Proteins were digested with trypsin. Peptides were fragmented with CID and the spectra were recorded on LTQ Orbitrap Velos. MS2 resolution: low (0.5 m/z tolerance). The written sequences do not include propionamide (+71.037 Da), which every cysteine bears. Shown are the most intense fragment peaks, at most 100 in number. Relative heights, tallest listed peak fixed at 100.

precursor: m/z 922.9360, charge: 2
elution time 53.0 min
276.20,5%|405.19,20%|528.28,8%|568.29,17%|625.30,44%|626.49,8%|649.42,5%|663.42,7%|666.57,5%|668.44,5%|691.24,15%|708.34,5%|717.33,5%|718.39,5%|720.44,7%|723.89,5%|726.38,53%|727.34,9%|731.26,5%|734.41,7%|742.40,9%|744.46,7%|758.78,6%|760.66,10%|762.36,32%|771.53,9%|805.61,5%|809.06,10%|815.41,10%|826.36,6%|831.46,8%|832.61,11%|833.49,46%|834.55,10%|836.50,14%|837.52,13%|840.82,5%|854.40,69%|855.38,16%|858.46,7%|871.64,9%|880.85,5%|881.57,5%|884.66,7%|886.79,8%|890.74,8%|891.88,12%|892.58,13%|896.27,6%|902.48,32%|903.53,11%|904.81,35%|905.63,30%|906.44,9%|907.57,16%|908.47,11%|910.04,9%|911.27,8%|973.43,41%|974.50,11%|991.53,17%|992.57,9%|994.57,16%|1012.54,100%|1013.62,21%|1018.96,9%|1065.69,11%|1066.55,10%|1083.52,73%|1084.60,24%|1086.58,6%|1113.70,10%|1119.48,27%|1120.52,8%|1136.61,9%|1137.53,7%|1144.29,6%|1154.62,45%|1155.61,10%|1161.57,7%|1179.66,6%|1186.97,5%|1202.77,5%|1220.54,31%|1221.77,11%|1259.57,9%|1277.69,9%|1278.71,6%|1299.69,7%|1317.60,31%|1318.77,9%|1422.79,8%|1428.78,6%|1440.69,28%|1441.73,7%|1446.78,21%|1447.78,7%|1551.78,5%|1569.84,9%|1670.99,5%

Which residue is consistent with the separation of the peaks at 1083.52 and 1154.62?
Here the gap is 71.10, a match for alanine (A) with its residue mass of 71.04.

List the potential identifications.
{"DGIIEYAASAQTGYETR": "very high, 99%"}

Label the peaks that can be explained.
276.20 is y2, 405.19 is y3, 528.28 is b5, 568.29 is y4, 625.30 is y5, 626.49 is y5+i, 663.42 is a6, 691.24 is b6, 708.34 is y6-H2O, 723.89 is y13^2, 726.38 is y6, 727.34 is y6+i, 734.41 is a7, 744.46 is b7-H2O, 762.36 is b7, 771.53 is y14-H2O^2, 815.41 is b8-H2O, 833.49 is b8, 834.55 is b8+i, 854.40 is y7, 855.38 is y7+i, 902.48 is b9-H2O, 903.53 is b9-H2O+i, 973.43 is b10-H2O, 974.50 is b10-H2O+i, 991.53 is b10, 992.57 is b10+i, 994.57 is y9-H2O, 1012.54 is y9, 1013.62 is y9+i, 1083.52 is y10, 1084.60 is y10+i, 1119.48 is b11, 1120.52 is b11+i, 1136.61 is y11-H2O, 1154.62 is y11, 1155.61 is y11+i, 1220.54 is b12, 1259.57 is b13-H2O, 1277.69 is b13, 1278.71 is b13+i, 1299.69 is y12-H2O, 1317.60 is y12, 1318.77 is y12+i, 1428.78 is y13-H2O, 1440.69 is b14, 1441.73 is b14+i, 1446.78 is y13, 1447.78 is y13+i, 1551.78 is b15-H2O, 1569.84 is b15

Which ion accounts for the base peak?
m/z 1012.54: y9, the last 9 residues (SAQTGYETR), charge 1+.

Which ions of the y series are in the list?
y2, y3, y4, y5, y6, y7, y9, y10, y11, y12 and y13.